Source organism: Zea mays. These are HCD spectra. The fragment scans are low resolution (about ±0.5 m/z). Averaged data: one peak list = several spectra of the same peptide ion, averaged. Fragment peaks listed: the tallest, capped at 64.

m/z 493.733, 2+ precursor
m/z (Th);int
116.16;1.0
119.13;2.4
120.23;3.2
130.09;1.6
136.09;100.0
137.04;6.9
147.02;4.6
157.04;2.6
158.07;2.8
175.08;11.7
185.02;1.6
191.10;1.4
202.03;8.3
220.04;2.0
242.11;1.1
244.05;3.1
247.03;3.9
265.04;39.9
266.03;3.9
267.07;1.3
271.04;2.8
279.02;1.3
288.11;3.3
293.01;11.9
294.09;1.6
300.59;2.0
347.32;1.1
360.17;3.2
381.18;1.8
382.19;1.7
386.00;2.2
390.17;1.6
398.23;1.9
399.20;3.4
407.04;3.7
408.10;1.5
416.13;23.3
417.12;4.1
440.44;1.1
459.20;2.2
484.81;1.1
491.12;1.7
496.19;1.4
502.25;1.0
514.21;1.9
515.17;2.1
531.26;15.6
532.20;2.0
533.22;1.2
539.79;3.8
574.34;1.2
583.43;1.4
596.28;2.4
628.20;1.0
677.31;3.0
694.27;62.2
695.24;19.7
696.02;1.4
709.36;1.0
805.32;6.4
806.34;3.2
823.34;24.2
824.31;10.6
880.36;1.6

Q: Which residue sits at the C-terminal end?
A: Residue: arginine (R).

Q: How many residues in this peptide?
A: 7 residues.

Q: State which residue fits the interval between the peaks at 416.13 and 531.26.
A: The peaks are 115.13 apart, matching aspartate (D) with residue mass 115.03.

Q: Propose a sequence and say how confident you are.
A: YEYDQLR, probability 0.99

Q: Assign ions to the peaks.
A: 157.04 [y1-H2O], 158.07 [y1-NH3], 175.08 [y1], 265.04 [a2], 271.04 [y2-NH3], 288.11 [y2], 293.01 [b2], 399.20 [y3-NH3], 416.13 [y3], 417.12 [y3 M+1], 531.26 [y4], 532.20 [y4 M+1], 677.31 [y5-NH3], 694.27 [y5], 695.24 [y5 M+1], 805.32 [y6-H2O], 823.34 [y6], 824.31 [y6 M+1]

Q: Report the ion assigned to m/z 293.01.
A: Ion b2 is the peak at m/z 293.01: the first 2 residues (YE), charge 1+.

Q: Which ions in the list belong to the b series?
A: b2.

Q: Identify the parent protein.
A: Polyamine oxidase 1 (MPAO1, O64411), residues 441 to 447.

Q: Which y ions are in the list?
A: y1, y2, y3, y4, y5 and y6.